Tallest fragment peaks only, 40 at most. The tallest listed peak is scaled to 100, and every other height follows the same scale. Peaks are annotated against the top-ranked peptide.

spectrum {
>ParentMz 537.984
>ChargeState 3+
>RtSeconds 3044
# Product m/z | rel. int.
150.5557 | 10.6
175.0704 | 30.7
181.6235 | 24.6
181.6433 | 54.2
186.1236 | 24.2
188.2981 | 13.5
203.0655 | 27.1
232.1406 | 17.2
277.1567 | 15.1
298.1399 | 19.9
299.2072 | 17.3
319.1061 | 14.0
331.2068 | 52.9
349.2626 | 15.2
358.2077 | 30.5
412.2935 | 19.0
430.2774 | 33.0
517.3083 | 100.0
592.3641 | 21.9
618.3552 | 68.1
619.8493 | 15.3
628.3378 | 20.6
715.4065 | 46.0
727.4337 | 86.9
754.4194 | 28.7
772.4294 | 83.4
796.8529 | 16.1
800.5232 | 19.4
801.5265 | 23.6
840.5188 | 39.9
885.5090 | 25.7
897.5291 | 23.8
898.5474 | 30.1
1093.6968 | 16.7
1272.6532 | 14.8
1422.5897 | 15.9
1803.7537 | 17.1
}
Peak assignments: 232.14 = y2 +GR, 331.21 = y3 +V, 430.28 = y4 +V, 517.31 = y5 +S, 618.36 = y6 +T, 715.41 = y7 +P, 358.21 = y7²⁺, 772.43 = y8 +G, 885.51 = y9 +I, 592.36 = y11²⁺ +K(cam)L, 203.07 = b2 +DS, 727.43 = b6, 840.52 = b7 +I, 897.53 = b8 +G, 754.42 = y8-H2O, 298.14 = b3-H2O, 175.07 = a2, 299.21 = int IK(cam), 412.29 = int LIK(cam)
Candidate sequences:
1. DSLIK(cam)LIGPTSVVGR, 0.75
Observed mass: 1610.930 Da

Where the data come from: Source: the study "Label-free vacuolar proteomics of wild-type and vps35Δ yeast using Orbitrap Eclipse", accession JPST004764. Biological source: Saccharomyces cerevisiae. Experimental condition: strain: BY4741; material: isolated vacuoles; genotype: vps35 deletion; time: stationary phase. The proteins underwent trypsin digestion. Data were collected with HCD fragmentation on Orbitrap Eclipse.